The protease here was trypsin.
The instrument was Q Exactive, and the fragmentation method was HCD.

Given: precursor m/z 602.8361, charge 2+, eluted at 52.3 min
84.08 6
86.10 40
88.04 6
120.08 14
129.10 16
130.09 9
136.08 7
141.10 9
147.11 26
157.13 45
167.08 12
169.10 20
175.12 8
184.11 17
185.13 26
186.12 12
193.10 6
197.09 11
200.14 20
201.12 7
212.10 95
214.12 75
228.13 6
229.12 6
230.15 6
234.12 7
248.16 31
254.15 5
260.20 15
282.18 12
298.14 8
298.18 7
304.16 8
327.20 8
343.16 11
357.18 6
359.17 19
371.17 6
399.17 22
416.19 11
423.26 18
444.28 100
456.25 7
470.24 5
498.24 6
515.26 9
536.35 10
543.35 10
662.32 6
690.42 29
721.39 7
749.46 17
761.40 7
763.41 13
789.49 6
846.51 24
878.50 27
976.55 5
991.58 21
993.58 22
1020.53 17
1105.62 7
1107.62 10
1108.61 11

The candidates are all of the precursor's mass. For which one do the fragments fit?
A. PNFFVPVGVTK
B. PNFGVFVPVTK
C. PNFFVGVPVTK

The answer is B, PNFGVFVPVTK.

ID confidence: 0.90
Peaks accounted for: 84.08 = immonium K-NH3, 120.08 = immonium F, 129.10 = y1-H2O+, 130.09 = y1-NH3+, 147.11 = y1+, 184.11 = a2+, 201.12 = int VT, 212.10 = b2+, 230.15 = y2-H2O+, 248.16 = y2+, 298.18 = int PVT, 304.16 = int FGV, 359.17 = b3+, 399.17 = b4-NH3+, 416.19 = b4+, 444.28 = y4+, 498.24 = b5-NH3+, 515.26 = b5+, 543.35 = y5+, 662.32 = b6+, 690.42 = y6+, 761.40 = b7+, 789.49 = y7+, 846.51 = y8+, 976.55 = y9-NH3+, 993.58 = y9+, 1107.62 = y10+